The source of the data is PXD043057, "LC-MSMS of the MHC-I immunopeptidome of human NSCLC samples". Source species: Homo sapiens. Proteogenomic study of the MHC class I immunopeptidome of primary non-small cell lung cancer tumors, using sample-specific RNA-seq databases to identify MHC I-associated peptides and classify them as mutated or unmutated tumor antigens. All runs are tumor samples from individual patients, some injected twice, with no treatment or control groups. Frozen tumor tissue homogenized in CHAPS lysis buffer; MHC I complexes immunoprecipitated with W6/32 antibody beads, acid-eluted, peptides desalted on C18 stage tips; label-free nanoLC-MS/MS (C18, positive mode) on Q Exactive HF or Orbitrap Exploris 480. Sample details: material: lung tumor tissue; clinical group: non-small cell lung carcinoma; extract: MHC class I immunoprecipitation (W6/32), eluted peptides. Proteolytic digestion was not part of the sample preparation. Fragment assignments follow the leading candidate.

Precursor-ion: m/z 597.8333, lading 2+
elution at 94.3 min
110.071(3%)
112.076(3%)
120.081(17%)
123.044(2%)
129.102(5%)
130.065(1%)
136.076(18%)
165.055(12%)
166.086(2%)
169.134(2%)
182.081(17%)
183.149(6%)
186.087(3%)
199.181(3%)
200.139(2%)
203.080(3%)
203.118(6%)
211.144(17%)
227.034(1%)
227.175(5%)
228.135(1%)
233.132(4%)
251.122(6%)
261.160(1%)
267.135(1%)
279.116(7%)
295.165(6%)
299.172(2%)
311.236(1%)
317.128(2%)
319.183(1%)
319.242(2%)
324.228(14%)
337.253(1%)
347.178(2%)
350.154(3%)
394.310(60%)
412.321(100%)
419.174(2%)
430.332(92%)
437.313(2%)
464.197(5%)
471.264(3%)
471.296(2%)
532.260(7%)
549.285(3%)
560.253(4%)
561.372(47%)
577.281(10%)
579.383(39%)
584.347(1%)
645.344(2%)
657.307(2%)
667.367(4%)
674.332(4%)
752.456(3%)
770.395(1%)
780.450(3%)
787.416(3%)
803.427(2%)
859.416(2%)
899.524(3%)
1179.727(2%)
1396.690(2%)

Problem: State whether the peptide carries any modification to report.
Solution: No, none to report.

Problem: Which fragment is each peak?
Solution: imm F = 120.081, imm Y = 136.076, y1 = 182.081, a2 = 251.122, b2 = 279.116, y2 = 295.165, b3 = 350.154, b4 = 464.197, a5 = 549.285, b5-NH3 = 560.253, b5 = 577.281, b6-NH3 = 657.307, b6 = 674.332, b7-NH3 = 770.395, b7 = 787.416, y8-NH3 = 899.524

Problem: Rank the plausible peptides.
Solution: FMANIPLLLY (almost certain, 99%)

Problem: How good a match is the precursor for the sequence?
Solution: The deviation from the calculated m/z of 597.8332 is +0.2 ppm.

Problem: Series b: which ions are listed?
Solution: b2, b3, b4, b5, b6 and b7.

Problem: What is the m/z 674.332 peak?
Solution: That peak, m/z 674.332, is b6: the first 6 residues (FMANIP), charge 1+.

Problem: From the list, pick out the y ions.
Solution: y1 and y2.